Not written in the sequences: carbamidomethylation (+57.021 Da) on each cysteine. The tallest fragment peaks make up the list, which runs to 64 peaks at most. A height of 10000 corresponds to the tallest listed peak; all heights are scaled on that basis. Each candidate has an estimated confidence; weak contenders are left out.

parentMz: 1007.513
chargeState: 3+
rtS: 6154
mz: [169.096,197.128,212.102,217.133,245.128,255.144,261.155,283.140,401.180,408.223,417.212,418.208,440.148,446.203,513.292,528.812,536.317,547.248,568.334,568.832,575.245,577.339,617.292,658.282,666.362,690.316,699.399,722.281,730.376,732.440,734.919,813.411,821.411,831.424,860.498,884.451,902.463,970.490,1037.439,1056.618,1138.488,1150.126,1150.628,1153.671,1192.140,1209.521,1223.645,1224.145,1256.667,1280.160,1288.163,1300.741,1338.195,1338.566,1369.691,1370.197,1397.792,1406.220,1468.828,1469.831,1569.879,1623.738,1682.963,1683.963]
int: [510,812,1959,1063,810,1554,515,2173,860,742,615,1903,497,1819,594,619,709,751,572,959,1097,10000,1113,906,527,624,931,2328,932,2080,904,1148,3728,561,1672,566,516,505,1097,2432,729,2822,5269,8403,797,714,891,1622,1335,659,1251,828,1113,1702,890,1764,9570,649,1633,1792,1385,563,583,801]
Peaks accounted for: 169.096 -> int PA, 197.128 -> int PV, 212.102 -> b3, 217.133 -> int PF-CO, 245.128 -> int PF, 255.144 -> a4, 261.155 -> y2, 283.140 -> b4, 408.223 -> y3, 417.212 -> int PAFT, 418.208 -> a5, 440.148 -> int YEM[Oxidation], 446.203 -> b5, 528.812 -> y10^2+, 536.317 -> y4, 547.248 -> a6, 568.832 -> y11-NH3^2+, 575.245 -> b6, 577.339 -> y11^2+, 617.292 -> int PAFTAE, 658.282 -> b7-CH4SO, 699.399 -> y13^2+, 722.281 -> b7, 732.440 -> y6, 734.919 -> y14^2+, 860.498 -> y8, 1037.439 -> b10, 1056.618 -> y10, 1138.488 -> b11, 1150.126 -> y22^2+, 1150.628 -> y22^2+ M+1, 1153.671 -> y11, 1209.521 -> b12, 1223.645 -> y23^2+, 1224.145 -> y23^2+ M+1, 1288.163 -> y24^2+, 1300.741 -> y12, 1338.566 -> b13, 1369.691 -> y25^2+, 1370.197 -> y25^2+ M+1, 1397.792 -> y13, 1468.828 -> y14, 1469.831 -> y14 M+1, 1569.879 -> y15, 1623.738 -> b16, 1682.963 -> y16, 1683.963 -> y16 M+1
Match: GGPAYEM[Oxidation]PAFTAELTAPFPPVGAPVKFNK
Estimated probability: 99%
Monoisotopic mass: 3019.5154 Da; Intensity explained: 85%; Backbone bonds with an ion: 20 of 28; Source protein: Collagen alpha-1(VIII) chain (COL8A1, P27658); Termini: one end was not made by the enzyme

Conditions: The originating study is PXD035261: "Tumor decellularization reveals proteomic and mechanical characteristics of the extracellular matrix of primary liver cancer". Biological source: Homo sapiens. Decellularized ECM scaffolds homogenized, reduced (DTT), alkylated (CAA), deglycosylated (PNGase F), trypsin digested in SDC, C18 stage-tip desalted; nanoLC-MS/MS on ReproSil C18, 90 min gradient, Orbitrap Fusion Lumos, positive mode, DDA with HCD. The digest was prepared with trypsin. Spectra were recorded on Orbitrap Fusion Lumos using HCD fragmentation.